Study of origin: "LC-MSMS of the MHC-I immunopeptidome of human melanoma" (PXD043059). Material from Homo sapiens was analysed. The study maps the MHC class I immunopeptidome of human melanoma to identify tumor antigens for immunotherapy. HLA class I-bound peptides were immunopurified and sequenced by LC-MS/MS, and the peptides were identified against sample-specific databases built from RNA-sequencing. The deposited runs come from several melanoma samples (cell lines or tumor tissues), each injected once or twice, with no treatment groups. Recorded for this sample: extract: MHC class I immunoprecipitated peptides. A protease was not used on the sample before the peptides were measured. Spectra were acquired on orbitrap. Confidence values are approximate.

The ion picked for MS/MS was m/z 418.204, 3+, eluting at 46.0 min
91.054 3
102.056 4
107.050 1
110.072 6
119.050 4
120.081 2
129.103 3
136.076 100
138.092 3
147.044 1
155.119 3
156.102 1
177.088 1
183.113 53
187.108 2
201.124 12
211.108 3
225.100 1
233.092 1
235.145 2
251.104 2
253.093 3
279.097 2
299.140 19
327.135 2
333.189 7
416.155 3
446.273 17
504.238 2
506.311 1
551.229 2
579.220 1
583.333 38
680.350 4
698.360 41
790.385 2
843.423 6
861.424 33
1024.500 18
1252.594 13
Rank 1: EVYYDHLRSA
Chance of being right: 99%
Modifications: none; Elemental formula: C56H81N15O18; Theoretical neutral mass: 1251.5884 Da; Explained intensity: 74%; Backbone bonds with an ion: 6 of 9; Source protein: Pleckstrin homology-like domain family B member 1 (PHLDB1, Q86UU1); Taxon: Homo sapiens; Measured neutral mass: 1251.590 Da
Assignments: 102.056 a1, 110.072 immonium H, 136.076 immonium Y, 177.088 y2, 201.124 a2, 211.108 b2-H2O, 225.100 DH-CO internal, 251.104 YD-CO internal, 253.093 DH internal, 279.097 YD internal, 299.140 YY-CO internal, 327.135 YY internal, 333.189 y3, 416.155 YDH internal, 446.273 y4, 504.238 y8-NH3 2+, 579.220 YYDH internal, 583.333 y5, 680.350 y6-H2O, 698.360 y6, 861.424 y7, 1252.594 parent